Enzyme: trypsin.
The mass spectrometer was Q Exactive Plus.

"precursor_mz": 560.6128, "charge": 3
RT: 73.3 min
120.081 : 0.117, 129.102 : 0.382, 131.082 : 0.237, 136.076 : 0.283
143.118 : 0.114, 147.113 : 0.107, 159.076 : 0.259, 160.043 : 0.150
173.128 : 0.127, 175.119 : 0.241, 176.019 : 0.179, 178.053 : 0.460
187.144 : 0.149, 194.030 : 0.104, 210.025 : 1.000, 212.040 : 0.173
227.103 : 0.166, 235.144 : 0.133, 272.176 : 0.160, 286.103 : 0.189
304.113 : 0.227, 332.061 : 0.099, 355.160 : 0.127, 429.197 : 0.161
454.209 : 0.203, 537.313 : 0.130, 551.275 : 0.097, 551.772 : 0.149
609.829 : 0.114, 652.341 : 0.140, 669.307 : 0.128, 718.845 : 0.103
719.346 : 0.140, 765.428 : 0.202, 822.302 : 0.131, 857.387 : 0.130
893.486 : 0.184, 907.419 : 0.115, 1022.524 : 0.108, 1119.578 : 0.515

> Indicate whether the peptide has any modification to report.
Modifications to report: none.

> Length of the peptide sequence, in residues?
The peptide is 15 residues long.

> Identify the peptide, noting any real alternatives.
GTSDTVPEQLDYAKR
Assignment confidence: 99%
Other possibilities: none

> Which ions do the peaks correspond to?
mz,ion
1119.578,y9
136.076,imm(Y)
159.076,b2
175.119,y1
131.082,a2
304.113,int(TSD)
765.428,y6
286.103,int(TSD-H2O)
893.486,y7
551.772,y9-NH3++
652.341,y5
537.313,y4
355.160,int(PEQ)
609.829,y10++
1022.524,y8

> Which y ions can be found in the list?
y1, y4, y5, y6, y7, y8, y9 and y10.

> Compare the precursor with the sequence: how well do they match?
Error in ppm: +0.2 (calculated m/z 560.6127).

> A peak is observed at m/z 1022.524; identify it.
The annotation at m/z 1022.524 is y8, which stands for the last 8 residues (EQLDYAKR), charge 1+.

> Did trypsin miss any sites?
missed=1; after K14.